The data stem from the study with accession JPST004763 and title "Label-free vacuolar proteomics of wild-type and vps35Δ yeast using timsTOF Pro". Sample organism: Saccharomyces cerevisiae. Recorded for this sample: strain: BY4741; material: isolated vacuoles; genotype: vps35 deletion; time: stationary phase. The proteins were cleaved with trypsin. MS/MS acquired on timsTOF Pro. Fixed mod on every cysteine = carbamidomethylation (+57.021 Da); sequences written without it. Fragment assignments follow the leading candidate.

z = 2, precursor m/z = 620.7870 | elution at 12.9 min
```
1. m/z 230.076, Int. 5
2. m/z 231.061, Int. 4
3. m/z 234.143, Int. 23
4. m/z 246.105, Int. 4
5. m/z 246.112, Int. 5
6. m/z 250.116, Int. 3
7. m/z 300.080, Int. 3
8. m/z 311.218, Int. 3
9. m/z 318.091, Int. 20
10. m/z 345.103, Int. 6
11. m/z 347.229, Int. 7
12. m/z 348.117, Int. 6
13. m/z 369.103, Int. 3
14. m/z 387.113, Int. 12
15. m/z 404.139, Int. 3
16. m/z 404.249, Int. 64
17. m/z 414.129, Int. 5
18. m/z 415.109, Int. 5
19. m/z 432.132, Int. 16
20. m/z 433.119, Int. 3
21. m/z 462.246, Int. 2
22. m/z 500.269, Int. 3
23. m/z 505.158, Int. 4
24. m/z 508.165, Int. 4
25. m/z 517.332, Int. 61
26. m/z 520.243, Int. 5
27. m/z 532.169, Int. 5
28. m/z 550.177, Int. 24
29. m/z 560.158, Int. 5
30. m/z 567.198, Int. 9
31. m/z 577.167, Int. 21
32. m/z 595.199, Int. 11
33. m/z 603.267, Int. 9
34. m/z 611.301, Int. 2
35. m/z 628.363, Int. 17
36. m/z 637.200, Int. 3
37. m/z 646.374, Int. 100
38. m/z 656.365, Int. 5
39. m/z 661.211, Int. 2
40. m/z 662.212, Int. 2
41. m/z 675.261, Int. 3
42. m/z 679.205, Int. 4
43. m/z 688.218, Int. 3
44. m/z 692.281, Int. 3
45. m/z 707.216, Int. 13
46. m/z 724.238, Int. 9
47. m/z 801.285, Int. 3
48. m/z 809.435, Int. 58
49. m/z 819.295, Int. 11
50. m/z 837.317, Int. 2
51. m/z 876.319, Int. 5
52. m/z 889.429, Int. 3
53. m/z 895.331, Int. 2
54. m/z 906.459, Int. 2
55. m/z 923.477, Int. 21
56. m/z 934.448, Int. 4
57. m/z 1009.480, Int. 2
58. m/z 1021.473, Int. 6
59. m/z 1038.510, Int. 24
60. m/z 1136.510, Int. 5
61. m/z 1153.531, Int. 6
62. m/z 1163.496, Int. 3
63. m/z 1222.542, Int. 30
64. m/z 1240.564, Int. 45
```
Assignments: [(230.076, "internal-DN"), (231.061, "internal-DD"), (234.143, "y2"), (300.080, "b3-H2O"), (318.091, "b3"), (345.103, "internal-DDN"), (347.229, "y3"), (404.139, "a4"), (404.249, "y4"), (414.129, "b4-H2O"), (415.109, "b4-NH3"), (432.132, "b4"), (462.246, "y8^2"), (508.165, "internal-DDNY"), (517.332, "y5"), (567.198, "a5"), (595.199, "b5"), (628.363, "y6-H2O"), (646.374, "y6"), (707.216, "b6-NH3"), (724.238, "b6"), (809.435, "y7"), (837.317, "b7"), (906.459, "y8-NH3"), (923.477, "y8"), (1021.473, "y9-NH3"), (1038.510, "y9"), (1136.510, "y10-NH3"), (1153.531, "y10"), (1240.564, "prec")]
Sequence: SDDNYELGLSK 0.99
Modified residues: none | Molecular formula: C52H81N13O22 | Calculated monoisotopic mass: 1239.5619 Da | Precursor error: -2.0 ppm | Matched intensity: 73% | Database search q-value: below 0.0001 | Measured neutral mass: 1239.559 Da